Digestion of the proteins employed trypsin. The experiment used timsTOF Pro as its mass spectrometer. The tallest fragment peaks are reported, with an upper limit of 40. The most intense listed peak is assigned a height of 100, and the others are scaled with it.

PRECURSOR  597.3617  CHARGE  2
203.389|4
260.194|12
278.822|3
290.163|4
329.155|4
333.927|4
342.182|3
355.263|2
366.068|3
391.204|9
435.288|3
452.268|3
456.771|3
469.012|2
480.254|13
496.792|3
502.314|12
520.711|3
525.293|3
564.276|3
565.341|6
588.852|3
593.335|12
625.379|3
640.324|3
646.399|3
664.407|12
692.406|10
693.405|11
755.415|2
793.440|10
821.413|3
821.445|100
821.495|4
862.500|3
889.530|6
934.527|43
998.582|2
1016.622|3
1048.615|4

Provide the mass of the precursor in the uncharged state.
1192.709 Da, from (m/z − 1.00728) × 2.

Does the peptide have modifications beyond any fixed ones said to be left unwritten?
No, none to report.

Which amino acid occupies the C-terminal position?
The residue is lysine (K).

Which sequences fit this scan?
SLAHALVEIIK (confidence 95%)

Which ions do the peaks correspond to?
260.194 y2, 502.314 y4, 480.254 b5, 593.335 b6, 692.406 b7, 821.445 b8, 934.527 b9, 391.204 b4-H2O, 565.341 a6, 664.407 a7, 588.852 precursor-NH3(2+)

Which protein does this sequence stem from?
DNA repair protein RAD50 (RAD50, G3X6W2), residues 1244 to 1254.

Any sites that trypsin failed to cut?
Count: 0.